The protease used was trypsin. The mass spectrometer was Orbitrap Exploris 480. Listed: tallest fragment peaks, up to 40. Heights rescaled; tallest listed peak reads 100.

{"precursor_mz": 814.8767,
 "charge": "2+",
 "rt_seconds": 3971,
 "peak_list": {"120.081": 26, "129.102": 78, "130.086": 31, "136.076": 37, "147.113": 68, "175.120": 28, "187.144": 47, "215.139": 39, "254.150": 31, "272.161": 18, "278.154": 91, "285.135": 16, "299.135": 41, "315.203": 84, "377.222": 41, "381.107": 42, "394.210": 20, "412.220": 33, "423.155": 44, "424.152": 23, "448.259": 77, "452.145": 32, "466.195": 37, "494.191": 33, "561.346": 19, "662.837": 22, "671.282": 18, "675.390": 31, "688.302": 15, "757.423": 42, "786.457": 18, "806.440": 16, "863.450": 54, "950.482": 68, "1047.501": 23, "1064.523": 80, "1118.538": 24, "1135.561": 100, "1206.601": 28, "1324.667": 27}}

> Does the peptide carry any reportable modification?
Yes, namely trioxidation on C4.

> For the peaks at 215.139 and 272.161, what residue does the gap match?
The gap comes to 57.022. The residue that fits is glycine (G), residue mass 57.021.

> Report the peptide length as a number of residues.
Length: 16 residues.

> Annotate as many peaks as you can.
y11 1135.561; y2 278.154; y10 1064.523; y1-H2O 129.102; y4 448.259; y1 147.113; y9 950.482; y8 863.450; a2 187.144; b4 423.155; int. TGC[Trioxidation]A 381.107; y3 377.222; b2 215.139; a5 466.195; b5 494.191; y1-NH3 130.086; b3-H2O 254.150; y6 675.390; y12 1206.601; y11-NH3 1118.538; y10-NH3 1047.501; y5 561.346; b3 272.161

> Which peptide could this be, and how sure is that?
1. ITGC[Trioxidation]AANSGMNIAVMK (prob. 0.90)

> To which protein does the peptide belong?
C1q domain-containing protein (LOC127368403, A0A8C4E9R9), residues 108 to 123.

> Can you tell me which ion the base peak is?
m/z 1135.561 represents y11, namely the last 11 residues (ANSGMNIAVMK), charge 1+.

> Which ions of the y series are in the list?
y1, y2, y3, y4, y5, y6, y8, y9, y10, y11 and y12.